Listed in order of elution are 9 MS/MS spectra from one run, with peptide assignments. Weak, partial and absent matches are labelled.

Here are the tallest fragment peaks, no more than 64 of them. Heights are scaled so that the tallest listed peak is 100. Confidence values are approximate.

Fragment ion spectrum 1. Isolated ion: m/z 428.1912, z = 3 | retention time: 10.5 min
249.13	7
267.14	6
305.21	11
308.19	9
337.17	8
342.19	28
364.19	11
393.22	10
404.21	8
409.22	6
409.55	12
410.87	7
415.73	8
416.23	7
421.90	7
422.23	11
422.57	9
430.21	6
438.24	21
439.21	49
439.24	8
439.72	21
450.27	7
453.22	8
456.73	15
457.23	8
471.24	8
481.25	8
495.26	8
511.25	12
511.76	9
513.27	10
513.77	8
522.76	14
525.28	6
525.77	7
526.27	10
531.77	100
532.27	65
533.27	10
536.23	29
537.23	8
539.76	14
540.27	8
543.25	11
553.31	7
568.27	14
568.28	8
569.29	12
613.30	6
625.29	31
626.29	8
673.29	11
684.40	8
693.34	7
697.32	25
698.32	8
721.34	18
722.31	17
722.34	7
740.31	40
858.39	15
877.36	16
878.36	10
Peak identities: nothing assigned
Match: no peptide assigned

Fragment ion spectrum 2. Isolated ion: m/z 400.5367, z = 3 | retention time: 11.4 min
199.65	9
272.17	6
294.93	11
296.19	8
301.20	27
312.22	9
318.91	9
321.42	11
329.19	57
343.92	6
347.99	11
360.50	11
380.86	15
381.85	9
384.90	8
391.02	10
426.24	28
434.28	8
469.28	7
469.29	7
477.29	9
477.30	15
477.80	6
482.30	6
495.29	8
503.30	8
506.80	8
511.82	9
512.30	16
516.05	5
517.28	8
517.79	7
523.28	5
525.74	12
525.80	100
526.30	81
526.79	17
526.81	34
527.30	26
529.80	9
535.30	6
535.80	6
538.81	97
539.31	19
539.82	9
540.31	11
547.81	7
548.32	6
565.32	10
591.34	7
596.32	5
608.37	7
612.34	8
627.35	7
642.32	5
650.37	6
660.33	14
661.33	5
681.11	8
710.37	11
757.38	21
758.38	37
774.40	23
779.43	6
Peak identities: nothing assigned
Match: no confident match

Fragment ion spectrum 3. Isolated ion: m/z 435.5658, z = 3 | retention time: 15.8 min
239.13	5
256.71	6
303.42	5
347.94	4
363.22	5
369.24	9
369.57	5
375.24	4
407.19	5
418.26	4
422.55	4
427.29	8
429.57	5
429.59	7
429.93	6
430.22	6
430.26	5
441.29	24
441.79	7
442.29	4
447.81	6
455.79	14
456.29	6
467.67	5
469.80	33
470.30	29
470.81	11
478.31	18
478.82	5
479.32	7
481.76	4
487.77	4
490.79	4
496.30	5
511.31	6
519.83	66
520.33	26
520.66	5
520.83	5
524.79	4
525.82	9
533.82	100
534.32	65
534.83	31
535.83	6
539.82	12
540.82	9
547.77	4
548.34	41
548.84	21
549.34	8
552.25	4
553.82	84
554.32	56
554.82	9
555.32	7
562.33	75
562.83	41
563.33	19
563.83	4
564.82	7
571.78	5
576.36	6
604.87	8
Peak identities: nothing assigned
Match: none found

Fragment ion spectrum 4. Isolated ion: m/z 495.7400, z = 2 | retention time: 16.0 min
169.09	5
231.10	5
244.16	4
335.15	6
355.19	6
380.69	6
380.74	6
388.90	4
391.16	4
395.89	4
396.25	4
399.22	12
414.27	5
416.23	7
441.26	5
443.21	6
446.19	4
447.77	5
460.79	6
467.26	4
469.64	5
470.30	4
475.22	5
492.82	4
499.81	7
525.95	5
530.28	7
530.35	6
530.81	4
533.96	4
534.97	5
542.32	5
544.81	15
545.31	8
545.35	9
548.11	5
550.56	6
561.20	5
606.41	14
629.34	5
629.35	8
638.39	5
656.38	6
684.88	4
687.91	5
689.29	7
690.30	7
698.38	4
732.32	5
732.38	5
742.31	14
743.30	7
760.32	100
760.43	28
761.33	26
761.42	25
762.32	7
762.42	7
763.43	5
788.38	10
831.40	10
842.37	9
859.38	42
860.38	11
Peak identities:
y5	545.35
y7	760.43
b4	446.19
b5	561.20
b6	689.29
b8	859.38
y6-17	656.38
b7-18	742.31
b8-17	842.37
a7	732.32
a8	831.40
b8 isotope	860.38
Match: DDSQDKAVL (confidence 90%)
Modified residues: none; Theoretical neutral mass: 989.4666 Da; Precursor mass error: -1.1 ppm; Order taken from the database: S3-Q4, A7-V8

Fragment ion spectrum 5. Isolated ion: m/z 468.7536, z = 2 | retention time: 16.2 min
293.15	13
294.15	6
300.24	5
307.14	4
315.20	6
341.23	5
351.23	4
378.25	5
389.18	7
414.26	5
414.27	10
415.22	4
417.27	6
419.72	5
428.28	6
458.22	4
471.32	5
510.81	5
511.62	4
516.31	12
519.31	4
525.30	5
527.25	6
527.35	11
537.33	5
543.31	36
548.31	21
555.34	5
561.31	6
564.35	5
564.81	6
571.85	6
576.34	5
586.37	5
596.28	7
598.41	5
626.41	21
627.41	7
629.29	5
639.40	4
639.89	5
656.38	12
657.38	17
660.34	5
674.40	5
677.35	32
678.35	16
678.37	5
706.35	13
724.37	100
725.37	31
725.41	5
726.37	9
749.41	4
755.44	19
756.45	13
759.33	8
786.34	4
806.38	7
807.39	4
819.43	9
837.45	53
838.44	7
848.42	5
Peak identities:
y5	596.28
y6	724.37
y7	837.45
b3	341.23
b5	527.35
b6	626.41
b7	755.44
y2-18	293.15
y6-18	706.35
y7-18	819.43
a6	598.41
b6 isotope	627.41
y6 isotope	725.37
y7 isotope	838.44
Match: VLKEGVEY (confidence 95%)
Modified residues: none; Theoretical neutral mass: 935.4964 Da; Precursor mass error: -4.0 ppm; Order taken from the database: E4-G5

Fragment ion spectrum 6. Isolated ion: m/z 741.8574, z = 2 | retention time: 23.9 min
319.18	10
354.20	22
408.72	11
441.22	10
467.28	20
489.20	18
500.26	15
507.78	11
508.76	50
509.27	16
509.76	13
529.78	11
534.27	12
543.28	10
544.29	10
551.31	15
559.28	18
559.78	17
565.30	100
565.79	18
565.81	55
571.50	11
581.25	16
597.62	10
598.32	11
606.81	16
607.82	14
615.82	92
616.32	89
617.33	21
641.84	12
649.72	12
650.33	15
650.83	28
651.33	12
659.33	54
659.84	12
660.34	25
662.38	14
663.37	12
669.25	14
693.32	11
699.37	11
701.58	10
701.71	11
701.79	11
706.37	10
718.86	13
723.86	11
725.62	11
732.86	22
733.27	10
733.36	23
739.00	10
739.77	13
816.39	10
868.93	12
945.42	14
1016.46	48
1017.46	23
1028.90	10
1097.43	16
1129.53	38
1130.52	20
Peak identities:
y3	354.20
y4	467.28
b5	616.32
b7	816.39
b8	945.42
b9	1016.46
b9^2+	508.76
b10	1129.53
b10^2+	565.30
b11^2+	615.82
b5-18	598.32
b6-18	669.25
b12^2+ or a6	659.33
p-18^2+	732.86
b5 isotope	617.33
b9 isotope	1017.46
b10 isotope	1130.52
Match: DKRSEAEEAITSF (confidence 98%)
Modified residues: none; Theoretical neutral mass: 1481.6998 Da; Precursor mass error: +0.3 ppm; Order taken from the database: D1-E5, A6-E7, S12-F13

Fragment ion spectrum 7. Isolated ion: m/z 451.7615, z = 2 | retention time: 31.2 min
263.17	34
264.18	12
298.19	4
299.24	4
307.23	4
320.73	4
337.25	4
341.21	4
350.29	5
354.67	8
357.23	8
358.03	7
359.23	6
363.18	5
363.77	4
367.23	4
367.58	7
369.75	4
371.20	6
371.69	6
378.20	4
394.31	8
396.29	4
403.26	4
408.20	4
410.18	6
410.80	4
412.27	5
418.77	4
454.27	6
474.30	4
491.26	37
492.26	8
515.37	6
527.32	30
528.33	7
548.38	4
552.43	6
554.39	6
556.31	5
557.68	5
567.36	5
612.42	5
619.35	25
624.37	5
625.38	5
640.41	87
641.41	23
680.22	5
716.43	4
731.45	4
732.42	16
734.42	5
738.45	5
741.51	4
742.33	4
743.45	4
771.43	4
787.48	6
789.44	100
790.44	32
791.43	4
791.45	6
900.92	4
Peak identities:
y2	263.17
y4	491.26
y5	619.35
y6	732.42
y7	789.44
b4	412.27
b6	640.41
b6 isotope	641.41
y7 isotope	790.44
Match: IGLKPMPF (confidence 99%)
Modified residues: none; Theoretical neutral mass: 901.5095 Da; Precursor mass error: -1.2 ppm; Order taken from the database: P5-M6, P7-F8

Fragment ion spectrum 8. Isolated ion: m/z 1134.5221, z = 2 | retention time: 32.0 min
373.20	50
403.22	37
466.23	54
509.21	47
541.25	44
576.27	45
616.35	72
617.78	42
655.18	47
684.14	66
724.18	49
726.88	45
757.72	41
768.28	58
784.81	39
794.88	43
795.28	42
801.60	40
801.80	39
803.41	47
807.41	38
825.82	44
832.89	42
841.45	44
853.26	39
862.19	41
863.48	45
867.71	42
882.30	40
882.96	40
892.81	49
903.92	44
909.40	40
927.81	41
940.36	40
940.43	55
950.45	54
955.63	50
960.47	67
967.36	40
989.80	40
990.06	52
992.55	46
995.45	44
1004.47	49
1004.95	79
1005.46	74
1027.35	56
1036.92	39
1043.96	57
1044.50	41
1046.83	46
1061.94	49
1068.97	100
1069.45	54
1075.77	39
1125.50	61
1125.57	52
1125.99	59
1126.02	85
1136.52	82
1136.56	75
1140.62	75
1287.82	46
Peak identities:
y6	616.35
y10	960.47
b4	509.21
b7	768.28
p-18^2+	1125.50
Match: TYEDGSDDLKLAASGEGGLQEL (confidence 70%); or something unlisted (confidence 30%)

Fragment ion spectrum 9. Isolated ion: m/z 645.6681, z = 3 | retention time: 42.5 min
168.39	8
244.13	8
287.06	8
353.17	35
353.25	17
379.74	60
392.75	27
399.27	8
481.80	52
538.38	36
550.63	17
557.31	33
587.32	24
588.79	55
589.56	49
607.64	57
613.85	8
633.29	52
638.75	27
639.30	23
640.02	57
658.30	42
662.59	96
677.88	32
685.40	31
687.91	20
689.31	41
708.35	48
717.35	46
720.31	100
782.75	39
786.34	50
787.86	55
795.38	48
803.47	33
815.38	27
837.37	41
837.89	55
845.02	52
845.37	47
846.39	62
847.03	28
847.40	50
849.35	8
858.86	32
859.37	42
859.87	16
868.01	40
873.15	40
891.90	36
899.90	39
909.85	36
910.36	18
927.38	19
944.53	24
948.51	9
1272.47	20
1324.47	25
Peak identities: nothing assigned
Match: no reliable match

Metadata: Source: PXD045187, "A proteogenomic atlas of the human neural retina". Biological source: Homo sapiens. The sample: material: neural retina; clinical group: healthy (no visual impairment). Peptides were generated by digestion with chymotrypsin. Measured on timsTOF Pro 2. The fragment scans are low resolution (about ±0.5 m/z).